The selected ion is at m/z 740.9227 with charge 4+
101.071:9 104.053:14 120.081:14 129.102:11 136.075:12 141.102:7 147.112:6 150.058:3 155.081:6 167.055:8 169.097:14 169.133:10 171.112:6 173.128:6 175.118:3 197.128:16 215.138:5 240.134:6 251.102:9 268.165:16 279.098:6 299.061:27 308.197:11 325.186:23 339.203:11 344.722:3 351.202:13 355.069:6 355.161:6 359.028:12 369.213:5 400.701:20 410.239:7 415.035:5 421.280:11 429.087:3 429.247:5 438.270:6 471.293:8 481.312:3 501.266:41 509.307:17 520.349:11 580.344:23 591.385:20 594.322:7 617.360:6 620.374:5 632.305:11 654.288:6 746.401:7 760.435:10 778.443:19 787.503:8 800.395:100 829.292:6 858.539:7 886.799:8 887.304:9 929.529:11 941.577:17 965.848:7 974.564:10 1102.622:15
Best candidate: APAVAVAPTPVQPPIIVAPVATVPAMPQEK at M+1, highly likely, 90%
Mods: none | Theoretical neutral mass: 2958.6616 Da | Explained intensity: 68% | Bonds covered: 13 of 29 | From protein: Ribosome-binding protein 1 (RRBP1, Q9P2E9) | Protein positions: 102-131 | Species: Homo sapiens | Order taken from the database: A1-P2, P8-T9, P10-V11, P13-V23, P24-A25, P27-E29
Matched peaks: {"101.07": "immonium Q", "104.05": "immonium M", "129.10": "y(1)-H2O", "141.10": "a(2)", "147.11": "y(1)", "169.10": "b(2)", "169.13": "internal PV-CO", "171.11": "internal AV", "197.13": "internal PV", "240.13": "b(3)", "268.17": "internal PAV", "308.20": "internal PPI", "325.19": "internal PVQ", "339.20": "b(4)", "355.16": "internal PQE", "369.21": "internal VAPT", "400.70": "y(7)++", "410.24": "b(5)", "421.28": "internal PPII", "438.27": "internal PAVAV", "481.31": "a(6)", "501.27": "y(4)", "509.31": "b(6)", "520.35": "internal PPIIV", "580.34": "b(7)", "591.39": "internal PPIIVA", "632.31": "y(5)", "654.29": "internal PAMPQE", "760.44": "b(9)-H2O", "778.44": "b(9)", "800.40": "y(7)", "929.53": "y(18)++", "974.56": "b(11)", "1102.62": "b(12)"}

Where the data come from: The sample was taken from Homo sapiens. Conditions of this sample: method: strong cation exchange fractionation; extract: strong cation exchange peptide fraction; fraction: SCX fraction 3. Peptides were generated by digestion with trypsin. Fragmentation type: HCD.